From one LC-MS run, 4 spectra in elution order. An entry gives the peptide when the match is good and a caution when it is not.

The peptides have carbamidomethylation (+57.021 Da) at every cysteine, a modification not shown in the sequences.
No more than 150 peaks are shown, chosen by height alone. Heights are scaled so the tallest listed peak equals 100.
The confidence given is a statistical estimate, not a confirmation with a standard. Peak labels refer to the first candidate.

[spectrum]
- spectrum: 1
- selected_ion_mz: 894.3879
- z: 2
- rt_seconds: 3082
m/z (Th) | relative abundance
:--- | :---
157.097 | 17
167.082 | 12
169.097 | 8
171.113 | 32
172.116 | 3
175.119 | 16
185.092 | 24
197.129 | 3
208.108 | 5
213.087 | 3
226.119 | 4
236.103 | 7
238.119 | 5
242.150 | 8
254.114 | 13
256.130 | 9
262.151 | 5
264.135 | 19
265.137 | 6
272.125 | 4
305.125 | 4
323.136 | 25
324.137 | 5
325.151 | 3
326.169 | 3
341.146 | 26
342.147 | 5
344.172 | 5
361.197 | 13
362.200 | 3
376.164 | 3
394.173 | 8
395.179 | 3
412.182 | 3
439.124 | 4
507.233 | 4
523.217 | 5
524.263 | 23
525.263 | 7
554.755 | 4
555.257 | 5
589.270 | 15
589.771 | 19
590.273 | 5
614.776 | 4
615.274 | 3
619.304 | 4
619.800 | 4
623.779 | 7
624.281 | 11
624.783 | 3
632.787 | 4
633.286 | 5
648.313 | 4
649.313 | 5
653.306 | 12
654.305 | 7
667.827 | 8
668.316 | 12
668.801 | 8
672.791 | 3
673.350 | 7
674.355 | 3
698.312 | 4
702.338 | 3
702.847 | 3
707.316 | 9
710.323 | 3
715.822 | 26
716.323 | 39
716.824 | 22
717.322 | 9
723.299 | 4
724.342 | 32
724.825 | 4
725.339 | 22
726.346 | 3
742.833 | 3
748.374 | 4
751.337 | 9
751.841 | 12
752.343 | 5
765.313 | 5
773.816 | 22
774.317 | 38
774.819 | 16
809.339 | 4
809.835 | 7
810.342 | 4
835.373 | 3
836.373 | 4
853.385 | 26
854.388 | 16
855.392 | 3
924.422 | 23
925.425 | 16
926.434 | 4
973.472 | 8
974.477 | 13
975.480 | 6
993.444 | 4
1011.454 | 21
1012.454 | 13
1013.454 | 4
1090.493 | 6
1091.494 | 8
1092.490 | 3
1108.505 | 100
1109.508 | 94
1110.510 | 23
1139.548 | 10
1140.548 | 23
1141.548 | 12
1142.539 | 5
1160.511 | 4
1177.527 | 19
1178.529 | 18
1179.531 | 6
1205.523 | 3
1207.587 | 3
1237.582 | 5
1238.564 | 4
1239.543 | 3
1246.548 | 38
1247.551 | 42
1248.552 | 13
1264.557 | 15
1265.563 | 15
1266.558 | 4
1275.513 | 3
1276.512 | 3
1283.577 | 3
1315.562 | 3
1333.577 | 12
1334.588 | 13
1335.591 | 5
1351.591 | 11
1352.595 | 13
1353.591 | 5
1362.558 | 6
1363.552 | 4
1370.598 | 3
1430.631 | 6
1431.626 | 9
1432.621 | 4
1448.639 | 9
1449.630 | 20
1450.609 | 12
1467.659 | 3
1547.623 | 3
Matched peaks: 175.119 [y1 +R]; 361.197 [y2 +W]; 524.263 [y3 +Y]; 653.306 [y4 +E]; 724.342 [y5 +A]; 853.385 [y6 +E]; 924.422 [y7 +A]; 1011.454 [y8 +S]; 1108.505 [y9 +P]; 554.755 [y9++]; 1275.513 [y10 +S(ph)]; 773.816 [y13++ +PSS]; 809.339 [y14++ +A]; 171.113 [b2 +VA]; 242.150 [b3 +A]; 344.172 [y2-NH3]; 507.233 [y3-NH3]; 707.316 [y5-NH3]; 835.373 [y6-H2O]; 993.444 [y8-H2O]; 1090.493 [y9-H2O]; 1177.527 [y10-H3PO4]; 589.270 [y10-H3PO4++]; 1264.557 [y11-H3PO4]; 632.787 [y11-H3PO4++]; 1351.591 [y12-H3PO4]; 1448.639 [y13-H3PO4]; 724.825 [y13-H3PO4++]; 238.119 [int APS-H2O]; 254.114 [int PSS-H2O]; 256.130 [int APS]; 272.125 [int PSS]; 439.124 [int PSSS(ph)]; 172.116 [b2 13C]; 362.200 [y2 13C]; 525.263 [y3 13C]; 555.257 [y9++ 13C]; 589.771 [y10-H3PO4++ 13C]; 590.273 [y10-H3PO4++ 13C2]; 633.286 [y11-H3PO4++ 13C]; 654.305 [y4 13C]; 725.339 [y5 13C]; 726.346 [y5 13C2]; 774.317 [y13++ 13C]; 774.819 [y13++ 13C2]; 809.835 [y14++ 13C]; 810.342 [y14++ 13C2]; 836.373 [y6-H2O 13C]; 854.388 [y6 13C]; 855.392 [y6 13C2]; 925.425 [y7 13C]; 926.434 [y7 13C2]; 1012.454 [y8 13C]; 1013.454 [y8 13C2]; 1091.494 [y9-H2O 13C]; 1092.490 [y9-H2O 13C2]; 1109.508 [y9 13C]; 1110.510 [y9 13C2]; 1178.529 [y10-H3PO4 13C]; 1179.531 [y10-H3PO4 13C2]; 1265.563 [y11-H3PO4 13C]; 1266.558 [y11-H3PO4 13C2]; 1276.512 [y10 13C]; 1352.595 [y12-H3PO4 13C]; 1353.591 [y12-H3PO4 13C2]
Best hit: VAAPSSS(ph)PSAEAEYWR
Reliability: 0.99
Backbone bonds with an ion: 12 of 15
Order not fixed by the main ion series: V1-A2, P4-S6

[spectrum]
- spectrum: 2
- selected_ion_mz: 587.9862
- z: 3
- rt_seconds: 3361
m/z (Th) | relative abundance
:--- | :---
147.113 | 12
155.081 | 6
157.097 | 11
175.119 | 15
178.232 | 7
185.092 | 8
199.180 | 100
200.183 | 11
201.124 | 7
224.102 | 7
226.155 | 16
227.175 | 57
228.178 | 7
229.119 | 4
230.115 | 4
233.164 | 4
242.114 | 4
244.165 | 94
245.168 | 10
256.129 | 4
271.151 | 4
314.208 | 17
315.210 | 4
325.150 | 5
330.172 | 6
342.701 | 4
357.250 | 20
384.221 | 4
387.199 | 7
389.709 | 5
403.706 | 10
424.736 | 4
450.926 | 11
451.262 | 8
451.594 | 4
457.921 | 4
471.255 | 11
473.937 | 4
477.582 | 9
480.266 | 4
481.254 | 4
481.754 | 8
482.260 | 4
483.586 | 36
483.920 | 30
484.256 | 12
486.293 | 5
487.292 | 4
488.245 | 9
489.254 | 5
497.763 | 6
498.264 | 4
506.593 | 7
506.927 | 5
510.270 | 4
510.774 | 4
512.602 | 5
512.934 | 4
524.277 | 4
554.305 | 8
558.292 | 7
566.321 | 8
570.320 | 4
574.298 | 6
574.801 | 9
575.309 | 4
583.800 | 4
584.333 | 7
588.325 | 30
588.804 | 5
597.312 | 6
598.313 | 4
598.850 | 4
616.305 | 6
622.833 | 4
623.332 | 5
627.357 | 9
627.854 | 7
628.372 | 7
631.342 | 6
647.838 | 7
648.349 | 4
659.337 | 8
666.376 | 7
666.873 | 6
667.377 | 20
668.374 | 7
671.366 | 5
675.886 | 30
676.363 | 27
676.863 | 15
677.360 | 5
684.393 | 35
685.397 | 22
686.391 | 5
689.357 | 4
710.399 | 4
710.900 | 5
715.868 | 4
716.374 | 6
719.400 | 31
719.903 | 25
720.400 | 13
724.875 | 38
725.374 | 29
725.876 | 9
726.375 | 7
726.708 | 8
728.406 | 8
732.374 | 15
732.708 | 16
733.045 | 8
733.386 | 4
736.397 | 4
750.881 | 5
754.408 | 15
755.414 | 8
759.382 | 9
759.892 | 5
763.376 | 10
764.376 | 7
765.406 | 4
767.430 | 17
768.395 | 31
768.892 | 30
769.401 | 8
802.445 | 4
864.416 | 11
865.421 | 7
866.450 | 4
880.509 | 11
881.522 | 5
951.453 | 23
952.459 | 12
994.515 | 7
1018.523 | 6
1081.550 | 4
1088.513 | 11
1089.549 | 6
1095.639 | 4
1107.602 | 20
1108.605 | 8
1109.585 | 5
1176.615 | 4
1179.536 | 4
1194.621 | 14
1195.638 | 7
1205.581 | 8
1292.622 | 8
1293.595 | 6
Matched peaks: 147.113 [y1 +K]; 244.165 [y2 +P]; 357.250 [y3 +L]; 486.293 [y4 +E]; 684.393 [y6 +PT]; 342.701 [y6++]; 597.312 [y10++]; 647.838 [y11++ +T]; 724.875 [y13++ +PG]; 483.586 [y13+++]; 768.395 [y14++ +S]; 227.175 [b2 +LL]; 314.208 [b3 +S]; 226.155 [y2-H2O]; 570.320 [y5-NH3]; 666.376 [y6-H2O]; 1089.549 [y9-NH3]; 1095.639 [y10-H3PO4]; 598.850 [y11-H3PO4++]; 627.357 [y12-H3PO4++]; 675.886 [y13-H3PO4++]; 715.868 [y13-H2O++]; 719.400 [y14-H3PO4++]; 759.382 [y14-H2O++]; 767.430 [b8-NH3]; 384.221 [b8-NH3++]; 880.509 [b9-NH3]; 710.900 [b14-H3PO4++]; 199.180 [a2]; 155.081 [int PG]; 157.097 [int SP-CO]; 185.092 [int SP]; 201.124 [int LS]; 224.102 [int SPG-H2O]; 242.114 [int SPG]; 256.129 [int PGT]; 471.255 [int PGTSK]; 200.183 [a2 13C]; 228.178 [b2 13C]; 245.168 [y2 13C]; 315.210 [b3 13C]; 483.920 [y13+++ 13C]; 484.256 [y13+++ 13C2]; 627.854 [y12-H3PO4++ 13C]; 685.397 [y6 13C]; 716.374 [y13-H2O++ 13C]; 719.903 [y14-H3PO4++ 13C]; 720.400 [y14-H3PO4++ 13C2]; 725.374 [y13++ 13C]; 725.876 [y13++ 13C2]; 726.375 [y13++ 13C3]; 768.892 [y14++ 13C]
Best hit: LLSPGTSKIT(ph)PTELPK
Reliability: 0.95
Other candidates: LLSPGTS(ph)KITPTELPK [0.05]
The peaks do not settle the modification site.
Backbone bonds with an ion: 9 of 15
Order not fixed by the main ion series: P4-G5, S7-T10, P11-T12

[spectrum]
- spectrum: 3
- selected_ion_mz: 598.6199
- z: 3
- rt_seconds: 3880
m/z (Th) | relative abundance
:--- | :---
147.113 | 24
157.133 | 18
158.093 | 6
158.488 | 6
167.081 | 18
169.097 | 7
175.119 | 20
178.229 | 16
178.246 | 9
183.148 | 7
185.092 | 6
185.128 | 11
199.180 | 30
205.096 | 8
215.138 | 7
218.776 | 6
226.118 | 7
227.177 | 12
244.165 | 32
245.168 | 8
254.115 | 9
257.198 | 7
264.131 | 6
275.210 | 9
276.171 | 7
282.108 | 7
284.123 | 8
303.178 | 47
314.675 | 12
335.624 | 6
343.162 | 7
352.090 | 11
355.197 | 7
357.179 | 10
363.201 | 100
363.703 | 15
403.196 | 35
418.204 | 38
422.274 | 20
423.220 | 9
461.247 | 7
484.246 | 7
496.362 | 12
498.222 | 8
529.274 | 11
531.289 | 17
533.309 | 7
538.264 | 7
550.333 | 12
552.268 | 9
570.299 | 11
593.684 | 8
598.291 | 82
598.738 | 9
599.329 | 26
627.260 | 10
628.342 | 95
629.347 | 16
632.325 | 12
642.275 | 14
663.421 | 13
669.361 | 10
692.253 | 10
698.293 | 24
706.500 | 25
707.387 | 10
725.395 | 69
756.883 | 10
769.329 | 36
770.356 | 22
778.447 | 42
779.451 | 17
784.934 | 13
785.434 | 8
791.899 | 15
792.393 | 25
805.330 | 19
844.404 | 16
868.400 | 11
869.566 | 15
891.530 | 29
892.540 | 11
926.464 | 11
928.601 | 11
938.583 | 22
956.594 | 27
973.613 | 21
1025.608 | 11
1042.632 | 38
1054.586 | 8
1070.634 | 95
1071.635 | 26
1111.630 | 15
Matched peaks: 147.113 [y1 +K]; 275.210 [y2 +K]; 422.274 [y3 +F]; 550.333 [y4 +Q]; 663.421 [y5 +L]; 778.447 [y6 +D]; 891.530 [y7 +I]; 1054.586 [y8 +Y]; 1111.630 [y9 +G]; 185.128 [b2 +LA]; 257.198 [y2-H2O]; 533.309 [y4-NH3]; 791.899 [y14-H3PO4++]; 355.197 [b4-H3PO4]; 642.275 [b7-H3PO4]; 805.330 [b8-H3PO4]; 157.133 [a2]; 779.451 [y6 13C]; 792.393 [y14-H3PO4++ 13C]; 892.540 [y7 13C]
Best hit: LAS(ph)TDDGYIDLQFKK
Reliability: 0.70
Other candidates: LAST(ph)DDGYIDLQFKK [0.30]
The peaks do not settle the modification site.

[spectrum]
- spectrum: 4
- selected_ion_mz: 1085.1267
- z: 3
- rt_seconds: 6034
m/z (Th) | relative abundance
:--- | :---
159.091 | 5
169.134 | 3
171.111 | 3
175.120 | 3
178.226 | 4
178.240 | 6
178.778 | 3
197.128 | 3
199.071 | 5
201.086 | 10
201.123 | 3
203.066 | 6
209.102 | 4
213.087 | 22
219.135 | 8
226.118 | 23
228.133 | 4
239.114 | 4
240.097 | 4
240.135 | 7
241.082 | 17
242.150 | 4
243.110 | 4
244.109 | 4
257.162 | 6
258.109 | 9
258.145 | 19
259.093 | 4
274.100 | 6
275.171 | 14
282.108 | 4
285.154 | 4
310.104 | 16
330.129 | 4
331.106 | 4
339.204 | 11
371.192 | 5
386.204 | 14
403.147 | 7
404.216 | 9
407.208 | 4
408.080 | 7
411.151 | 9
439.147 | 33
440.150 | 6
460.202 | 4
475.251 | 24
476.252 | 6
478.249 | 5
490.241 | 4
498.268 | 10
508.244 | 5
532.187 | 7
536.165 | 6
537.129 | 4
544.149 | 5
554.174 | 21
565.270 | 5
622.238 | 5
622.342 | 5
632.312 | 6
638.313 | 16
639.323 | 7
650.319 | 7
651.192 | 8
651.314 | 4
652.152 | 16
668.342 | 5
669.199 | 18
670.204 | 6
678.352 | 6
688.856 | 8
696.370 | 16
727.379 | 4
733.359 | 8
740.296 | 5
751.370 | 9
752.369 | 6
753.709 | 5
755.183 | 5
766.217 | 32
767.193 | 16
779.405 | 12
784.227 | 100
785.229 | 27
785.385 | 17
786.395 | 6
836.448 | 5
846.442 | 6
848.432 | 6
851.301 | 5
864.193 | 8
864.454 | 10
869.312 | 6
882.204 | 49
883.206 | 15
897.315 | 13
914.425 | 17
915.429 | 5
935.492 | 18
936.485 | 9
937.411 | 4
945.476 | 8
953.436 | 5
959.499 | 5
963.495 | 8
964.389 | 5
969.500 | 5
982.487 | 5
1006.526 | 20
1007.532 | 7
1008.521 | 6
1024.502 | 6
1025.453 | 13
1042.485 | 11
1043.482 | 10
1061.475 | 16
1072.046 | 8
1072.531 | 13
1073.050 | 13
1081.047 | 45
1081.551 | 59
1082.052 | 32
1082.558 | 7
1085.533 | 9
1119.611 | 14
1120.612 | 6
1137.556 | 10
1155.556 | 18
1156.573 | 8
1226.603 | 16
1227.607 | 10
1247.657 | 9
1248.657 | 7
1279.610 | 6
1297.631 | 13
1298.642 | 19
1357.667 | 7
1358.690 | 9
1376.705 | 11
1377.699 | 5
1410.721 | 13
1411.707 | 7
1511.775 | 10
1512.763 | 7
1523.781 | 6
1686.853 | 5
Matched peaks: 275.171 [y2 +QK]; 404.216 [y3 +E]; 475.251 [y4 +A]; 638.313 [y5 +Y]; 785.385 [y6 +F]; 914.425 [y7 +E]; 1042.485 [y8 +Q]; 1155.556 [y9 +L]; 1226.603 [y10 +A]; 1297.631 [y11 +A]; 1410.721 [y12 +L]; 1511.775 [y13 +T]; 1081.047 [y19++]; 257.162 [y2-H2O]; 258.145 [y2-NH3]; 386.204 [y3-H2O]; 1025.453 [y8-NH3]; 1137.556 [y9-H2O]; 1279.610 [y11-H2O]; 959.499 [y17-H2O++]; 1072.046 [y19-H2O++]; 1072.531 [y19-NH3++]; 241.082 [b2-H3PO4]; 408.080 [b3-H3PO4]; 537.129 [b4-H3PO4]; 652.152 [b5-H3PO4]; 882.204 [b7-H3PO4]; 339.204 [int IPQ]; 371.192 [int LQE]; 476.252 [y4 13C]; 786.395 [y6 13C]; 883.206 [b7-H3PO4 13C]; 915.429 [y7 13C]; 1043.482 [y8 13C]; 1081.551 [y19++ 13C]; 1082.052 [y19++ 13C2]; 1082.558 [y19++ 13C3]; 1227.607 [y10 13C]; 1298.642 [y11 13C]
Best hit: (ac)-S(ph)ES(ph)EDDDIPQLSSHTLAALQEFYAEQK
Reliability: 0.99
Backbone bonds with an ion: 13 of 26
Order not fixed by the main ion series: S1-I8, P9-H14, Q26-K27

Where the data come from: Organism of origin: Mus musculus. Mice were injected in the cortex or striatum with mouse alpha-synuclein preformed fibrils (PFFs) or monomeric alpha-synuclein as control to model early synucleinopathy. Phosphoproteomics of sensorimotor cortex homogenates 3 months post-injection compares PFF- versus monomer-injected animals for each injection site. Conditions of this sample: strain: C57; material: sensorimotor cortex homogenate; treatment: alpha-synuclein preformed fibrils; time: 3 months post-injection; extract: phosphopeptide enrichment (PolyMAC). Cleavage enzyme: trypsin. Fragment spectra were generated by HCD and measured on Orbitrap Fusion Lumos.